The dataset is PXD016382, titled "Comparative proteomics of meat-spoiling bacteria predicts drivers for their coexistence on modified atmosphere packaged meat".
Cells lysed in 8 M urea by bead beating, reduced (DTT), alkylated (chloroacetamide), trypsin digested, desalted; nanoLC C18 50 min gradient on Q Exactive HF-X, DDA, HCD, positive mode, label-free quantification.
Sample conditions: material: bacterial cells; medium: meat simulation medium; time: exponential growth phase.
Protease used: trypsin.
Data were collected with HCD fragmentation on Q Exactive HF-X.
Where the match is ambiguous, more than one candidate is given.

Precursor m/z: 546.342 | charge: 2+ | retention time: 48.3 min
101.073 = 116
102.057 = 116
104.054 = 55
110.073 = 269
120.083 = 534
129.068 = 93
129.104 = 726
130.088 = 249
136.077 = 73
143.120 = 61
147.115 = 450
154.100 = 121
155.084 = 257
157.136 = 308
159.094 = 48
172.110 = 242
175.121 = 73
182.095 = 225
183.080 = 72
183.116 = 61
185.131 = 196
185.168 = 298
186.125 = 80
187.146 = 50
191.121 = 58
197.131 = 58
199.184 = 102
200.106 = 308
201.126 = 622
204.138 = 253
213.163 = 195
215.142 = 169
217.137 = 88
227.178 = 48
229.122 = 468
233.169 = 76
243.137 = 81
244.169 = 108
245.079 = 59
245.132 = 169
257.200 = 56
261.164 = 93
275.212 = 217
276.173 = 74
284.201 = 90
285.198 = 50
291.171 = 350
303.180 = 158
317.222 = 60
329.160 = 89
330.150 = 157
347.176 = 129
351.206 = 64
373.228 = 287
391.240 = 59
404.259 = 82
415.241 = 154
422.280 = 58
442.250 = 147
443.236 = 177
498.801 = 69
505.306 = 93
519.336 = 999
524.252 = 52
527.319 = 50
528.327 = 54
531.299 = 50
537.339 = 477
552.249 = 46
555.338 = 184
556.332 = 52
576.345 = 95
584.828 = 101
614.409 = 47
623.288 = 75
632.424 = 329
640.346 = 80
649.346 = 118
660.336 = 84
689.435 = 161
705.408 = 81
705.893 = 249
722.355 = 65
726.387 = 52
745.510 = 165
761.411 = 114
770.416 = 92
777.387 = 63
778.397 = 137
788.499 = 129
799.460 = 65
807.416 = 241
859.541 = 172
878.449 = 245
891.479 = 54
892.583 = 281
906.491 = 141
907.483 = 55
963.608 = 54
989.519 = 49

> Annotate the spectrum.
101.073 [a1] | 120.083 [immonium F] | 129.104 [y1-H2O] | 130.088 [y1-NH3] | 147.115 [y1] | 172.110 [a2] | 182.095 [b2-H2O] | 183.080 [b2-NH3] | 200.106 [b2] | 257.200 [y2-H2O] | 275.212 [y2] | 330.150 [b3-NH3] | 347.176 [b3] | 373.228 [int(PFK)] | 422.280 [y3] | 442.250 [b4-H2O] | 443.236 [b4-NH3] | 519.336 [y4] | 537.339 [precursor-H2O++] | 555.338 [b5-H2O] | 632.424 [y5] | 745.510 [y6] | 799.460 [b7-H2O] | 892.583 [y7] | 963.608 [y8]

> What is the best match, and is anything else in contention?
1) QAFLLPFKK, 0.99
Probable co-eluting peptide: VLAFEIDQR (2+), giving 175.121 [y1] | 213.163 [b2] | 284.201 [b3] | 303.180 [y2] | 531.299 [y4] | 807.416 [y6] | 878.449 [y7]